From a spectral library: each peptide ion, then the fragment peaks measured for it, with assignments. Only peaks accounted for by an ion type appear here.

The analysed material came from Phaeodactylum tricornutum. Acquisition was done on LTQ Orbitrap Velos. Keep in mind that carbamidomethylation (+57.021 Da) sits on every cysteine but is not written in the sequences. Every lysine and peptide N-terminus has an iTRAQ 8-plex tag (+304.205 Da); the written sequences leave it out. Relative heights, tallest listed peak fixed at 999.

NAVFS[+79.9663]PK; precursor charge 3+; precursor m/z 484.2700
(274.688) 298 y2^2
(305.216) 49 whole tag
(309.198) 155 y3-H3PO4^2
(315.075) 45 int(FS[+79.9663])
(382.732) 730 y4-H3PO4^2
(419.252) 169 b1
(431.721) 31 y4^2
(432.268) 33 y5-H3PO4^2
(451.315) 527 y1
(451.608) 999 precursor-H3PO4^3
(462.297) 69 a2
(490.289) 772 b2
(548.369) 207 y2
(561.364) 92 a3
(589.358) 579 b3
(617.387) 80 y3-H3PO4
(715.363) 28 y3
(736.431) 35 b4
(764.458) 490 y4-H3PO4
(805.447) 174 b5-H3PO4
Confidence: 0.99

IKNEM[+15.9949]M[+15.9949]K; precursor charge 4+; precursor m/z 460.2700
(102.055) 58 immonium E
(267.679) 147 y2-CH4SO^2
(299.678) 183 y2^2
(305.216) 266 whole tag
(341.196) 109 y3-CH4SO^2
(373.197) 137 y3^2
(391.128) 89 int(NEM[+15.9949])
(418.292) 290 b1
(425.798) 999 b2^2
(444.269) 801 precursor-CH4SO^4
(444.520) 390 precursor-CH4SO^4+i
(451.314) 884 y1
(482.820) 885 b3^2
(494.741) 70 y5^2
(534.350) 285 y2-CH4SO
(538.336) 132 b4-H2O^2
(538.830) 97 b4-NH3^2
(547.341) 999 b4^2
(598.350) 453 y2
(612.344) 69 b5-NH3^2
(620.860) 300 b5^2
(681.387) 161 y3-CH4SO
(745.380) 75 y3
Confidence: 0.99

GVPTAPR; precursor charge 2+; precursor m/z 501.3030
(112.087) 186 immonium R-NH3
(158.091) 234 y1-NH3
(175.118) 699 y1
(252.134) 170 int(PTA-H2O)
(255.145) 999 y2-NH3
(270.144) 154 int(PTA)
(272.170) 315 y2
(305.211) 80 whole tag
(326.181) 239 y3-NH3
(343.210) 117 y3
(362.230) 771 b1
(433.304) 333 a2
(461.299) 592 b2
(524.282) 180 y5-NH3
(541.308) 508 y5
(640.376) 111 y6
Confidence: 0.99

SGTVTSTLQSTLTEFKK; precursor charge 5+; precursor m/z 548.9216
(101.071) 81 immonium Q
(102.055) 71 immonium E
(161.092) 59 int(TS-CO)
(171.077) 81 int(TS-H2O)
(187.144) 176 int(TL-CO)
(189.087) 89 int(TS)
(197.129) 59 int(TL-H2O)
(198.088) 67 int(QS-H2O)
(215.139) 69 int(TL)
(216.098) 54 int(QS)
(242.151) 94 int(LQ)
(272.125) 134 int(TST-H2O)
(290.135) 52 int(TST)
(305.215) 66 whole tag
(316.188) 106 int(TLT)
(392.242) 113 b1
(403.218) 45 int(TSTL)
(442.312) 284 y2^2
(449.265) 135 b2
(451.317) 487 y1
(515.844) 589 y3^2
(522.319) 64 a3
(532.302) 492 b3-H2O
(571.362) 65 y4-H2O^2
(580.367) 421 y4^2
(621.887) 42 y5-H2O^2
(622.383) 50 y5-NH3^2
(630.891) 999 y5^2
(649.382) 403 b4
(678.432) 46 y6-H2O^2
(687.434) 303 y6^2
(728.947) 60 y7-H2O^2
(732.411) 65 b5-H2O
(737.956) 147 y7^2
(750.430) 114 b5
(772.468) 143 y8-H2O^2
(781.472) 329 y8^2
(819.449) 64 b6-H2O
(836.498) 71 y9-H2O^2
(836.990) 134 y9-NH3^2
(845.502) 145 y9^2
(920.498) 166 b7-H2O
(938.509) 93 b7
(1051.584) 82 b8
Confidence: 0.99

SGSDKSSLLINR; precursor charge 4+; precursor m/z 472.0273
(175.118) 196 y1
(258.169) 61 y4^2
(272.135) 113 y2-NH3
(289.161) 219 y2
(305.208) 238 whole tag
(384.231) 66 y3-H2O
(392.241) 191 b1
(402.245) 692 y3
(449.261) 164 b2
(515.328) 999 y4
(518.283) 72 b3-H2O
(536.295) 130 b3
(542.311) 509 b5^2
(576.825) 221 b6-H2O^2
(585.826) 204 b6^2
(620.338) 540 b7-H2O^2
(628.412) 442 y5
(629.346) 348 b7^2
(633.319) 44 b4-H2O
(651.321) 259 b4
(675.403) 70 y9^2
(676.879) 77 b8-H2O^2
(685.887) 146 b8^2
(715.448) 251 y6
(716.464) 82 y6+i
(802.474) 340 y7
Confidence: 0.99